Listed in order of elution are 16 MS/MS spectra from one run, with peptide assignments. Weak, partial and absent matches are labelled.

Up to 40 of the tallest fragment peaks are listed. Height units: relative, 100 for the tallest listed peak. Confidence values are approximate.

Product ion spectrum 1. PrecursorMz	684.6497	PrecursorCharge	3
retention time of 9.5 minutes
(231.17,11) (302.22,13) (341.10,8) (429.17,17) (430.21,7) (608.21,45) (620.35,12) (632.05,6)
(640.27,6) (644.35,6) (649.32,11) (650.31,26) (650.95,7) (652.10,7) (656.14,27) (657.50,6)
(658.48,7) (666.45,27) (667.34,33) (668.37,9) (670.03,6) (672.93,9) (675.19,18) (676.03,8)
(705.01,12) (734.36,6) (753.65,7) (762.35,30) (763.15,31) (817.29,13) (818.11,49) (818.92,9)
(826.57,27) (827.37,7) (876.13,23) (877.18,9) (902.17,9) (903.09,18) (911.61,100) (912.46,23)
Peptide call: TEAVQN(deam)ENKTSDDKSQEK
Chance of being right: 80%
Observed mass: 2050.927 Da
Fragment matches:
(231.17,11)(b2) (302.22,13)(b3) (341.10,8)(none) (429.17,17)(none) (430.21,7)(none) (608.21,45)(y16+++) (620.35,12)(none) (632.05,6)(none)
(640.27,6)(y11++) (644.35,6)(b6) (649.32,11)(none) (650.31,26)(none) (650.95,7)(none) (652.10,7)(none) (656.14,27)(none) (657.50,6)(none)
(658.48,7)(none) (666.45,27)(none) (667.34,33)(none) (668.37,9)(none) (670.03,6)(none) (672.93,9)(none) (675.19,18)(none) (676.03,8)(none)
(705.01,12)(y12++) (734.36,6)(y6) (753.65,7)(none) (762.35,30)(y13++) (763.15,31)(none) (817.29,13)(none) (818.11,49)(none) (818.92,9)(none)
(826.57,27)(y14++) (827.37,7)(none) (876.13,23)(y15++) (877.18,9)(none) (902.17,9)(none) (903.09,18)(none) (911.61,100)(y16++) (912.46,23)(none)

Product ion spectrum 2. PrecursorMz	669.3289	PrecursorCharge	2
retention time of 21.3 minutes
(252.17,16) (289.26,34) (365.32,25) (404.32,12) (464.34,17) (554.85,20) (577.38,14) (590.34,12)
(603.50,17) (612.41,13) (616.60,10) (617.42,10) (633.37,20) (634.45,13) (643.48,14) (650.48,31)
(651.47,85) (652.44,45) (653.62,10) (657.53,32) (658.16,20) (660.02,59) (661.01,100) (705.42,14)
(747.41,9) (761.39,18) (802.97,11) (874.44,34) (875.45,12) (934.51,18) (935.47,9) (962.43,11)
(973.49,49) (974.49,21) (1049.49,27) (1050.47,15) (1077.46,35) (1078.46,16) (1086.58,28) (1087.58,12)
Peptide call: NHIVIQNDN(deam)NR
Chance of being right: 95%
Precursor error: -3.8 ppm | Intensity explained: 50% | Observed mass: 1336.643 Da
Fragment matches:
(252.17,16)(b2) (289.26,34)(y2) (365.32,25)(b3) (404.32,12)(y3) (464.34,17)(b4) (554.85,20)(none) (577.38,14)(b5) (590.34,12)(none)
(603.50,17)(y10-H2O++) (612.41,13)(y10++) (616.60,10)(none) (617.42,10)(none) (633.37,20)(y5) (634.45,13)(none) (643.48,14)(none) (650.48,31)(none)
(651.47,85)(none) (652.44,45)(none) (653.62,10)(none) (657.53,32)(none) (658.16,20)(none) (660.02,59)(p-H2O++) (661.01,100)(none) (705.42,14)(b6)
(747.41,9)(none) (761.39,18)(y6) (802.97,11)(none) (874.44,34)(y7) (875.45,12)(y7 M+1) (934.51,18)(b8) (935.47,9)(b8 M+1) (962.43,11)(none)
(973.49,49)(y8) (974.49,21)(y8 M+1) (1049.49,27)(b9) (1050.47,15)(b9 M+1) (1077.46,35)(none) (1078.46,16)(none) (1086.58,28)(y9) (1087.58,12)(y9 M+1)

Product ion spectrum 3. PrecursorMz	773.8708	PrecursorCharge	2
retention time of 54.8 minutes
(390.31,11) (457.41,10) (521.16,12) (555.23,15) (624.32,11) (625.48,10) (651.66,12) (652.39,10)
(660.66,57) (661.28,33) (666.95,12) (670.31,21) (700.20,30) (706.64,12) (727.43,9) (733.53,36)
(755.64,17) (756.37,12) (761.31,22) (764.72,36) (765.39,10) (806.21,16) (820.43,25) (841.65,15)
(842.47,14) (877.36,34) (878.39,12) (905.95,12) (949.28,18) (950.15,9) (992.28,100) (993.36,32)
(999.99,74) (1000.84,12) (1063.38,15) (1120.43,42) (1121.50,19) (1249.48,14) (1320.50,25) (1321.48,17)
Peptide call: IIAEGAN(deam)GPTTMGADK
Chance of being right: 99%
Precursor error: -4.8 ppm | Intensity explained: 54% | Observed mass: 1545.727 Da
Fragment matches:
(390.31,11)(none) (457.41,10)(none) (521.16,12)(y5) (555.23,15)(b6) (624.32,11)(none) (625.48,10)(none) (651.66,12)(none) (652.39,10)(none)
(660.66,57)(y14++) (661.28,33)(none) (666.95,12)(none) (670.31,21)(b7) (700.20,30)(none) (706.64,12)(none) (727.43,9)(b8) (733.53,36)(none)
(755.64,17)(none) (756.37,12)(none) (761.31,22)(none) (764.72,36)(p-H2O++) (765.39,10)(none) (806.21,16)(none) (820.43,25)(y8) (841.65,15)(none)
(842.47,14)(none) (877.36,34)(y9) (878.39,12)(y9 M+1) (905.95,12)(none) (949.28,18)(none) (950.15,9)(none) (992.28,100)(y10) (993.36,32)(y10 M+1)
(999.99,74)(none) (1000.84,12)(none) (1063.38,15)(y11) (1120.43,42)(y12) (1121.50,19)(y12 M+1) (1249.48,14)(y13) (1320.50,25)(y14) (1321.48,17)(y14 M+1)

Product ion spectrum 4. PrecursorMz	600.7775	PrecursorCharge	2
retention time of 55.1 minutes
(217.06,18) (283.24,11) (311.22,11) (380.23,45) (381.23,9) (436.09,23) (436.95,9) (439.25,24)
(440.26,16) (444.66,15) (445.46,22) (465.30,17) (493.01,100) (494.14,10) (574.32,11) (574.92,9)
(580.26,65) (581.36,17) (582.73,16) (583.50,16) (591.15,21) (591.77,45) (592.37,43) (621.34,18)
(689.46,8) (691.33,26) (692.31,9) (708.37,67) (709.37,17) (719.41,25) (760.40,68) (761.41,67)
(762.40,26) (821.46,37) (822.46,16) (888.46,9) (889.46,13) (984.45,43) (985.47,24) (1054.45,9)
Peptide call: SEYIQN(deam)GFNK
Chance of being right: 98%
Precursor error: -4.5 ppm | Intensity explained: 58% | Observed mass: 1199.540 Da
Fragment matches:
(217.06,18)(b2) (283.24,11)(none) (311.22,11)(none) (380.23,45)(b3) (381.23,9)(b3 M+1) (436.09,23)(none) (436.95,9)(none) (439.25,24)(none)
(440.26,16)(none) (444.66,15)(none) (445.46,22)(none) (465.30,17)(y4) (493.01,100)(y8++) (494.14,10)(none) (574.32,11)(none) (574.92,9)(none)
(580.26,65)(y5) (581.36,17)(y5 M+1) (582.73,16)(none) (583.50,16)(none) (591.15,21)(none) (591.77,45)(p-H2O++) (592.37,43)(none) (621.34,18)(b5)
(689.46,8)(none) (691.33,26)(y6-NH3) (692.31,9)(y6-NH3 M+1) (708.37,67)(y6) (709.37,17)(y6 M+1) (719.41,25)(b6-NH3) (760.40,68)(none) (761.41,67)(none)
(762.40,26)(none) (821.46,37)(y7) (822.46,16)(y7 M+1) (888.46,9)(none) (889.46,13)(none) (984.45,43)(y8) (985.47,24)(y8 M+1) (1054.45,9)(b9)

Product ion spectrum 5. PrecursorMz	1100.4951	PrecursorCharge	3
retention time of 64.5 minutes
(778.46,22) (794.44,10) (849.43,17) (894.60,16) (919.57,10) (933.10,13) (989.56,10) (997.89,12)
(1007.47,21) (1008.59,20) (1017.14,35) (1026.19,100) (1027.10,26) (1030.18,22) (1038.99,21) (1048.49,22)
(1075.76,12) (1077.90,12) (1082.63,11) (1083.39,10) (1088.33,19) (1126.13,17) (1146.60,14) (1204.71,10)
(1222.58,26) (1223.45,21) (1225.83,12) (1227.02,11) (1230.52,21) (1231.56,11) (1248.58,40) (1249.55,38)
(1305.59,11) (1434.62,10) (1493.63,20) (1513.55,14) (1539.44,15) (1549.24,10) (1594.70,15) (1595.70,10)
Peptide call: DTGKEESTAETVGEGNVTGDVNTGTASEGETAGK via the M+1 peak
Chance of being right: 90%
Intensity explained: 79% | Observed mass: 3298.463 Da (M+1 peak)
Fragment matches:
(778.46,22)(y8) (794.44,10)(none) (849.43,17)(y9) (894.60,16)(b18-H2O++) (919.57,10)(b9) (933.10,13)(y20++) (989.56,10)(b20++ or y11-H2O) (997.89,12)(y21++)
(1007.47,21)(y11) (1008.59,20)(none) (1017.14,35)(y22-H2O++) (1026.19,100)(y22++) (1027.10,26)(none) (1030.18,22)(b21-H2O++) (1038.99,21)(b21++) (1048.49,22)(b10)
(1075.76,12)(y23++) (1077.90,12)(none) (1082.63,11)(none) (1083.39,10)(none) (1088.33,19)(none) (1126.13,17)(y24++) (1146.60,14)(b23++) (1204.71,10)(none)
(1222.58,26)(y13) (1223.45,21)(y13 M+1) (1225.83,12)(b25++ or y26++) (1227.02,11)(none) (1230.52,21)(b12-H2O) (1231.56,11)(none) (1248.58,40)(b12) (1249.55,38)(b12 M+1)
(1305.59,11)(b13) (1434.62,10)(b14) (1493.63,20)(y16) (1513.55,14)(y31++) (1539.44,15)(none) (1549.24,10)(none) (1594.70,15)(y17) (1595.70,10)(y17 M+1)

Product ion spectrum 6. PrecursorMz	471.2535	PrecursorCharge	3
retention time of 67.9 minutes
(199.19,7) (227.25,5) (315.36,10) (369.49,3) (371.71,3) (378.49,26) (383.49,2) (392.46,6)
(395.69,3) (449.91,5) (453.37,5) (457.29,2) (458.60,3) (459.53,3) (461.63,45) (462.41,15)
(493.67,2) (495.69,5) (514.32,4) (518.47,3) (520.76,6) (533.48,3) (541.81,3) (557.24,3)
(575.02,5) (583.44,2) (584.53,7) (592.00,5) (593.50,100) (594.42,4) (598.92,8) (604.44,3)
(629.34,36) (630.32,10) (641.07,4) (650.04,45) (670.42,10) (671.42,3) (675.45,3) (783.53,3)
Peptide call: ILKEEGIN(deam)GFYK
Chance of being right: 99%
Precursor error: -0.6 ppm | Intensity explained: 59% | Observed mass: 1410.739 Da
Fragment matches:
(199.19,7)(a2) (227.25,5)(b2) (315.36,10)(y5++) (369.49,3)(none) (371.71,3)(y6++) (378.49,26)(none) (383.49,2)(none) (392.46,6)(b7++)
(395.69,3)(none) (449.91,5)(b8++) (453.37,5)(none) (457.29,2)(y3) (458.60,3)(none) (459.53,3)(none) (461.63,45)(none) (462.41,15)(none)
(493.67,2)(none) (495.69,5)(none) (514.32,4)(y4) (518.47,3)(none) (520.76,6)(none) (533.48,3)(none) (541.81,3)(none) (557.24,3)(none)
(575.02,5)(none) (583.44,2)(none) (584.53,7)(none) (592.00,5)(none) (593.50,100)(y10++) (594.42,4)(none) (598.92,8)(none) (604.44,3)(none)
(629.34,36)(y5) (630.32,10)(y5 M+1) (641.07,4)(none) (650.04,45)(y11++) (670.42,10)(b6) (671.42,3)(b6 M+1) (675.45,3)(none) (783.53,3)(b7)

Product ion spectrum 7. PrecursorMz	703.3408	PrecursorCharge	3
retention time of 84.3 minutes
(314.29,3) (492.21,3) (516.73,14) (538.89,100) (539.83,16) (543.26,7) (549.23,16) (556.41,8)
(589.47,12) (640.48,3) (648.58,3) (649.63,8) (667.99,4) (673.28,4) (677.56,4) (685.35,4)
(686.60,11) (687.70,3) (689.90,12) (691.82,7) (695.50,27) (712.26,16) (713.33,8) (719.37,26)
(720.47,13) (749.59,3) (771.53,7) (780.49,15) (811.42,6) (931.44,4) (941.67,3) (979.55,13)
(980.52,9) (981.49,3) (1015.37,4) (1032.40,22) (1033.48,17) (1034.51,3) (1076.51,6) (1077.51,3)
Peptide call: AHFTYVPDTPPAVYGDTTR
Chance of being right: 90%
Precursor error: -0.2 ppm | Intensity explained: 80% | Observed mass: 2107.001 Da
Fragment matches:
(314.29,3)(none) (492.21,3)(y4) (516.73,14)(b9++) (538.89,100)(y10++) (539.83,16)(none) (543.26,7)(none) (549.23,16)(y5) (556.41,8)(b10-H2O++)
(589.47,12)(y11++) (640.48,3)(b12-H2O++) (648.58,3)(none) (649.63,8)(none) (667.99,4)(none) (673.28,4)(none) (677.56,4)(none) (685.35,4)(none)
(686.60,11)(none) (687.70,3)(none) (689.90,12)(b13-H2O++) (691.82,7)(none) (695.50,27)(y13++) (712.26,16)(y6) (713.33,8)(y6 M+1) (719.37,26)(b6)
(720.47,13)(b6 M+1) (749.59,3)(none) (771.53,7)(b14-H2O++) (780.49,15)(b14++) (811.42,6)(y7) (931.44,4)(b8) (941.67,3)(none) (979.55,13)(y9)
(980.52,9)(y9 M+1) (981.49,3)(none) (1015.37,4)(none) (1032.40,22)(b9) (1033.48,17)(b9 M+1) (1034.51,3)(none) (1076.51,6)(y10) (1077.51,3)(y10 M+1)

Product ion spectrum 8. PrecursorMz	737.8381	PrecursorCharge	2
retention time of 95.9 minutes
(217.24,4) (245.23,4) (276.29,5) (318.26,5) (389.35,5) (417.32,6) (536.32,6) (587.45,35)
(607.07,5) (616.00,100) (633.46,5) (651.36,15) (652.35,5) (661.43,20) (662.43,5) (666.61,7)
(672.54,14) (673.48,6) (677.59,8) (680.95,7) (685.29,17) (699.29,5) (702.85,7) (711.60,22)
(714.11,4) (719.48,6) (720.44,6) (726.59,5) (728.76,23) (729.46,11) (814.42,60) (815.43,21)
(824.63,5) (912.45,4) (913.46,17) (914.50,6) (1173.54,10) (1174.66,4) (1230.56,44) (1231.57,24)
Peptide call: MIGPYVYDMETR
Chance of being right: 99%
Precursor error: -1.1 ppm | Intensity explained: 75% | Observed mass: 1473.662 Da
Fragment matches:
(217.24,4)(a2) (245.23,4)(b2) (276.29,5)(y2) (318.26,5)(none) (389.35,5)(none) (417.32,6)(none) (536.32,6)(y4) (587.45,35)(y9++)
(607.07,5)(none) (616.00,100)(y10++) (633.46,5)(none) (651.36,15)(y5) (652.35,5)(y5 M+1) (661.43,20)(b6) (662.43,5)(b6 M+1) (666.61,7)(none)
(672.54,14)(y11++) (673.48,6)(none) (677.59,8)(none) (680.95,7)(none) (685.29,17)(none) (699.29,5)(none) (702.85,7)(none) (711.60,22)(none)
(714.11,4)(none) (719.48,6)(none) (720.44,6)(none) (726.59,5)(none) (728.76,23)(p-H2O++) (729.46,11)(none) (814.42,60)(y6) (815.43,21)(y6 M+1)
(824.63,5)(b7) (912.45,4)(none) (913.46,17)(y7) (914.50,6)(y7 M+1) (1173.54,10)(y9) (1174.66,4)(y9 M+1) (1230.56,44)(y10) (1231.57,24)(y10 M+1)

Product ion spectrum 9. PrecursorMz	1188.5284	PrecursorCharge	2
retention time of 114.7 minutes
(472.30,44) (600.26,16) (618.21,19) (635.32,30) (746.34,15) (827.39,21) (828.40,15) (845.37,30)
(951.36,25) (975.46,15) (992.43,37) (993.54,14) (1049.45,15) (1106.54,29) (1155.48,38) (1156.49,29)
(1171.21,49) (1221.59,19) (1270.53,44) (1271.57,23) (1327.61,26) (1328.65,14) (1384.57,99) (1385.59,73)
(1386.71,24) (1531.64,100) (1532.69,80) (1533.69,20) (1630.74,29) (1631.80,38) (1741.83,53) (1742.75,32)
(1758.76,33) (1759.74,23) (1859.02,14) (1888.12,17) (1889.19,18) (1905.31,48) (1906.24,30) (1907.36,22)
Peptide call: C(cam)ATDAVQVFGGN(deam)GFNSDYPVEK
Chance of being right: 90%
Precursor error: +2.0 ppm | Intensity explained: 78% | Observed mass: 2375.042 Da
Fragment matches:
(472.30,44)(y4) (600.26,16)(b6-H2O) (618.21,19)(b6) (635.32,30)(y5) (746.34,15)(b7) (827.39,21)(b8-H2O) (828.40,15)(none) (845.37,30)(b8)
(951.36,25)(y8) (975.46,15)(b9-NH3) (992.43,37)(b9) (993.54,14)(b9 M+1) (1049.45,15)(b10) (1106.54,29)(b11) (1155.48,38)(y10) (1156.49,29)(y10 M+1)
(1171.21,49)(none) (1221.59,19)(b12) (1270.53,44)(y11) (1271.57,23)(y11 M+1) (1327.61,26)(y12) (1328.65,14)(y12 M+1) (1384.57,99)(y13) (1385.59,73)(y13 M+1)
(1386.71,24)(none) (1531.64,100)(y14) (1532.69,80)(y14 M+1) (1533.69,20)(none) (1630.74,29)(y15) (1631.80,38)(none) (1741.83,53)(b17) (1742.75,32)(b17 M+1)
(1758.76,33)(y16) (1759.74,23)(y16 M+1) (1859.02,14)(none) (1888.12,17)(none) (1889.19,18)(none) (1905.31,48)(none) (1906.24,30)(none) (1907.36,22)(none)

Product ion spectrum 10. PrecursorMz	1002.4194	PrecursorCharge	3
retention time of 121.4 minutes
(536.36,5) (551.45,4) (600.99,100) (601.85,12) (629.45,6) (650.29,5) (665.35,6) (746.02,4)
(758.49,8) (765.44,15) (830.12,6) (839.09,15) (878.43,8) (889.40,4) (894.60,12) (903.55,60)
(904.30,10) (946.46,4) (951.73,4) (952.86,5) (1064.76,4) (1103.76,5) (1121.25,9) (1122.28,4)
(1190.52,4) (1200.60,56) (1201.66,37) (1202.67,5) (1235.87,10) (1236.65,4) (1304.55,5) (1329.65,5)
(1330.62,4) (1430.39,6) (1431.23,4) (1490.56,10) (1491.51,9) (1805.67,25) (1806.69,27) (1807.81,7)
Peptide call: not identified
Observed mass: 3004.236 Da

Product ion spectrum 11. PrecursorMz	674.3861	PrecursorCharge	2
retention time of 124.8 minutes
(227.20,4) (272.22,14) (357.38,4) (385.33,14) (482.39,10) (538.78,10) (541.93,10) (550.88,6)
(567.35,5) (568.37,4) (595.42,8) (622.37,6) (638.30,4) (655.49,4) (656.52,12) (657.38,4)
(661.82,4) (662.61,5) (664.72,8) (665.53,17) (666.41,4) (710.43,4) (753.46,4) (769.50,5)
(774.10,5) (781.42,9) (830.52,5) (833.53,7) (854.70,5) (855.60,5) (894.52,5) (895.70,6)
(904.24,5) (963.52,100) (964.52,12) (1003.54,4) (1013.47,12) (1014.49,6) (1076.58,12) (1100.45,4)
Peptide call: SAILPISWGYIK
Chance of being right: 85%
Precursor error: -1.6 ppm | Intensity explained: 56% | Observed mass: 1346.758 Da
Fragment matches:
(227.20,4)(none) (272.22,14)(b3) (357.38,4)(a4) (385.33,14)(b4) (482.39,10)(b5) (538.78,10)(y9++) (541.93,10)(none) (550.88,6)(none)
(567.35,5)(none) (568.37,4)(none) (595.42,8)(b6) (622.37,6)(none) (638.30,4)(none) (655.49,4)(none) (656.52,12)(none) (657.38,4)(none)
(661.82,4)(none) (662.61,5)(none) (664.72,8)(none) (665.53,17)(p-H2O++) (666.41,4)(y5) (710.43,4)(none) (753.46,4)(y6) (769.50,5)(none)
(774.10,5)(none) (781.42,9)(none) (830.52,5)(none) (833.53,7)(none) (854.70,5)(none) (855.60,5)(none) (894.52,5)(none) (895.70,6)(none)
(904.24,5)(none) (963.52,100)(y8) (964.52,12)(y8 M+1) (1003.54,4)(none) (1013.47,12)(none) (1014.49,6)(none) (1076.58,12)(y9) (1100.45,4)(none)

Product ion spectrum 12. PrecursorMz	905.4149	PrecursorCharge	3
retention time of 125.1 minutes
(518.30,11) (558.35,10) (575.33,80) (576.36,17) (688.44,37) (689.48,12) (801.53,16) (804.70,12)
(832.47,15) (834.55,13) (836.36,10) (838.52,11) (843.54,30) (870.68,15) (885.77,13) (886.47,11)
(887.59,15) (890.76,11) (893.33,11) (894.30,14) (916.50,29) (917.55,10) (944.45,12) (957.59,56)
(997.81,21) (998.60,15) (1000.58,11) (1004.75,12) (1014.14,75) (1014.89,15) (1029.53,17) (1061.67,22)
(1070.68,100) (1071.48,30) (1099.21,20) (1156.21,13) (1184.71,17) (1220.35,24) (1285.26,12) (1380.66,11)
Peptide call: TC(pam)TGEDAEKEEEEYLDILGNGSLK
Chance of being right: 35%
Observed mass: 2713.223 Da
Fragment matches:
(518.30,11)(y5) (558.35,10)(y6-NH3) (575.33,80)(y6) (576.36,17)(y6 M+1) (688.44,37)(y7) (689.48,12)(y7 M+1) (801.53,16)(y8) (804.70,12)(none)
(832.47,15)(none) (834.55,13)(b14-H2O++) (836.36,10)(none) (838.52,11)(none) (843.54,30)(b14++) (870.68,15)(none) (885.77,13)(none) (886.47,11)(none)
(887.59,15)(none) (890.76,11)(none) (893.33,11)(none) (894.30,14)(none) (916.50,29)(y9) (917.55,10)(y9 M+1) (944.45,12)(none) (957.59,56)(b16++)
(997.81,21)(none) (998.60,15)(none) (1000.58,11)(none) (1004.75,12)(none) (1014.14,75)(b17++) (1014.89,15)(none) (1029.53,17)(y10) (1061.67,22)(b18-H2O++)
(1070.68,100)(b18++) (1071.48,30)(none) (1099.21,20)(b19++) (1156.21,13)(b20++) (1184.71,17)(b21++) (1220.35,24)(y22++) (1285.26,12)(none) (1380.66,11)(none)

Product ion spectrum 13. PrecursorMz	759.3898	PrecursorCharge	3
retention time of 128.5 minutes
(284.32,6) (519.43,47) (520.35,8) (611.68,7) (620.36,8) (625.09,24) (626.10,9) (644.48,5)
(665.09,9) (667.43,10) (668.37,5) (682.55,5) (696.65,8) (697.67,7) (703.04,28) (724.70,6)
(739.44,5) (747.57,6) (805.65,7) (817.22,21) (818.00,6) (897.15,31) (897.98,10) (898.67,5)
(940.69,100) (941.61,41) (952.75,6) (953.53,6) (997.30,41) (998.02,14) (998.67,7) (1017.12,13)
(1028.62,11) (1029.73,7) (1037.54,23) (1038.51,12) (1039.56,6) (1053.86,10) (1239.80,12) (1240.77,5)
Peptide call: GLLLSC(cam)IRDPNPC(pam)VFFEPK
Chance of being right: 65%
Observed mass: 2275.148 Da
Fragment matches:
(284.32,6)(b3) (519.43,47)(y8++) (520.35,8)(none) (611.68,7)(none) (620.36,8)(b11++) (625.09,24)(y10++) (626.10,9)(none) (644.48,5)(b6)
(665.09,9)(y16+++) (667.43,10)(y5) (668.37,5)(y5 M+1) (682.55,5)(y11++) (696.65,8)(none) (697.67,7)(none) (703.04,28)(y17+++) (724.70,6)(none)
(739.44,5)(b7-H2O) (747.57,6)(none) (805.65,7)(b14++) (817.22,21)(y13++) (818.00,6)(none) (897.15,31)(y14++) (897.98,10)(none) (898.67,5)(none)
(940.69,100)(y15++) (941.61,41)(none) (952.75,6)(b16++) (953.53,6)(none) (997.30,41)(y16++) (998.02,14)(none) (998.67,7)(none) (1017.12,13)(b17++)
(1028.62,11)(b9) (1029.73,7)(b9 M+1) (1037.54,23)(y8) (1038.51,12)(y8 M+1) (1039.56,6)(none) (1053.86,10)(y17++) (1239.80,12)(b11) (1240.77,5)(b11 M+1)

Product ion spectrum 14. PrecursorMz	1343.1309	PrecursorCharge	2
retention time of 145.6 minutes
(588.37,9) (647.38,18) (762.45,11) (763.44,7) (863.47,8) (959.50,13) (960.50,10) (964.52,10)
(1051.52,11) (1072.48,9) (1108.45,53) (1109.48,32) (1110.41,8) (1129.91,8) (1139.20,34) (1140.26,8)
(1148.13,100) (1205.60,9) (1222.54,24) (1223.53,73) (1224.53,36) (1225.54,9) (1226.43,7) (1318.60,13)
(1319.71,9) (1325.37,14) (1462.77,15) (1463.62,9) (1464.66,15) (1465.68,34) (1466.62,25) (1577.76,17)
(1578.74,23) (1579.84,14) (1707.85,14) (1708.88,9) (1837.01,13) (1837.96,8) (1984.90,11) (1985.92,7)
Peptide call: YAGVPVDFEELEIN(deam)GSTTDEETLR
Chance of being right: 90%
Precursor error: +4.9 ppm | Intensity explained: 80% | Protein's organism: Magallana gigas | Observed mass: 2684.247 Da
Fragment matches:
(588.37,9)(none) (647.38,18)(y5) (762.45,11)(y6) (763.44,7)(y6 M+1) (863.47,8)(y7) (959.50,13)(none) (960.50,10)(none) (964.52,10)(y8)
(1051.52,11)(y9) (1072.48,9)(none) (1108.45,53)(y10) (1109.48,32)(y10 M+1) (1110.41,8)(none) (1129.91,8)(none) (1139.20,34)(y20-H2O++) (1140.26,8)(none)
(1148.13,100)(y20++) (1205.60,9)(y11-H2O) (1222.54,24)(none) (1223.53,73)(y11) (1224.53,36)(y11 M+1) (1225.54,9)(none) (1226.43,7)(none) (1318.60,13)(y12-H2O)
(1319.71,9)(y12-H2O M+1) (1325.37,14)(none) (1462.77,15)(b13) (1463.62,9)(b13 M+1) (1464.66,15)(none) (1465.68,34)(y13) (1466.62,25)(y13 M+1) (1577.76,17)(b14)
(1578.74,23)(y14) (1579.84,14)(y14 M+1) (1707.85,14)(y15) (1708.88,9)(y15 M+1) (1837.01,13)(y16) (1837.96,8)(y16 M+1) (1984.90,11)(none) (1985.92,7)(none)

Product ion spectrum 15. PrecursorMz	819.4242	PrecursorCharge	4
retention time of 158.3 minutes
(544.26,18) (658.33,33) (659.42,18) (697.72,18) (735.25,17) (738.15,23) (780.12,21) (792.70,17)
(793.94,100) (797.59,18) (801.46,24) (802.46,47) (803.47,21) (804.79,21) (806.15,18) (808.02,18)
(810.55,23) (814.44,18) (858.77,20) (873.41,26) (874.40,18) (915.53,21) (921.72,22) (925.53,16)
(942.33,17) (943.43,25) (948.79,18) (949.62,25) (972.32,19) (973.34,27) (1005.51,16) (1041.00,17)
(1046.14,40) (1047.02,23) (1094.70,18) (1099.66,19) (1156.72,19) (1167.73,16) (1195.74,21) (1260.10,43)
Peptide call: ILDSNKN(deam)GEINFQELINFIEGAGVNLQQR
Chance of being right: 55%
Alternatives: ILDSNKNGEIN(deam)FQELINFIEGAGVNLQQR (confidence 15%); ILDSN(deam)KNGEINFQELINFIEGAGVNLQQR (confidence 10%)
Localization is not certain.
Protein's organism: Magallana gigas | Observed mass: 3273.668 Da
Fragment matches, taking the likeliest candidate:
(544.26,18)(y4) (658.33,33)(y5) (659.42,18)(y5 M+1) (697.72,18)(none) (735.25,17)(none) (738.15,23)(b13++) (780.12,21)(y14++) (792.70,17)(none)
(793.94,100)(none) (797.59,18)(none) (801.46,24)(none) (802.46,47)(b14++) (803.47,21)(none) (804.79,21)(none) (806.15,18)(none) (808.02,18)(none)
(810.55,23)(none) (814.44,18)(y7) (858.77,20)(b15++) (873.41,26)(none) (874.40,18)(none) (915.53,21)(b16++) (921.72,22)(none) (925.53,16)(y9-NH3)
(942.33,17)(y9) (943.43,25)(none) (948.79,18)(none) (949.62,25)(y25+++) (972.32,19)(b9 or b17++) (973.34,27)(none) (1005.51,16)(none) (1041.00,17)(none)
(1046.14,40)(b18++) (1047.02,23)(none) (1094.70,18)(none) (1099.66,19)(none) (1156.72,19)(none) (1167.73,16)(none) (1195.74,21)(b21++) (1260.10,43)(b23++)

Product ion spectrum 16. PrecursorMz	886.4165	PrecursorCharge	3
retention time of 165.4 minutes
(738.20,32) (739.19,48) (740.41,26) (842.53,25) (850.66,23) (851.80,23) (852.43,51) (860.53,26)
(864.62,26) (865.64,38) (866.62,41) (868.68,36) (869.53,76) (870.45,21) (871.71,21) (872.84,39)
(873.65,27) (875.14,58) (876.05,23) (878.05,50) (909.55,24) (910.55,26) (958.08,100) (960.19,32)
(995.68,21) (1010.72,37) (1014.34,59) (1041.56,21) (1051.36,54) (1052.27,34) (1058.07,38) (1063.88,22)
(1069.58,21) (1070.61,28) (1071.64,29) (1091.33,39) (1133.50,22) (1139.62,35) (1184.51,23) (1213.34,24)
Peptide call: ADQEIGMYSHDN(deam)IIC(cam)GITSVAFSK
Chance of being right: 20%
Alternatives: ADQEIGMYSHDNIIC(cam)GITSVAFSK via the M+1 peak (confidence 15%)
Observed mass: 2656.228 Da
Fragment matches, taking the likeliest candidate:
(738.20,32)(b13++) (739.19,48)(none) (740.41,26)(none) (842.53,25)(none) (850.66,23)(none) (851.80,23)(none) (852.43,51)(y8) (860.53,26)(none)
(864.62,26)(none) (865.64,38)(none) (866.62,41)(none) (868.68,36)(none) (869.53,76)(none) (870.45,21)(none) (871.71,21)(none) (872.84,39)(none)
(873.65,27)(none) (875.14,58)(b15++) (876.05,23)(none) (878.05,50)(none) (909.55,24)(y9) (910.55,26)(none) (958.08,100)(none) (960.19,32)(b17++)
(995.68,21)(none) (1010.72,37)(b18++) (1014.34,59)(none) (1041.56,21)(none) (1051.36,54)(y19++) (1052.27,34)(none) (1058.07,38)(none) (1063.88,22)(none)
(1069.58,21)(y10) (1070.61,28)(none) (1071.64,29)(none) (1091.33,39)(none) (1133.50,22)(none) (1139.62,35)(none) (1184.51,23)(none) (1213.34,24)(none)

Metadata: The sample originates from Magallana gigas. Sample conditions: material: gill mitochondria; extract: phosphoprotein-enriched mitochondrial proteins. The peptides result from digestion with trypsin. Fragmentation mode: CID. Fragments were measured at unit resolution, so match them within 0.5 m/z.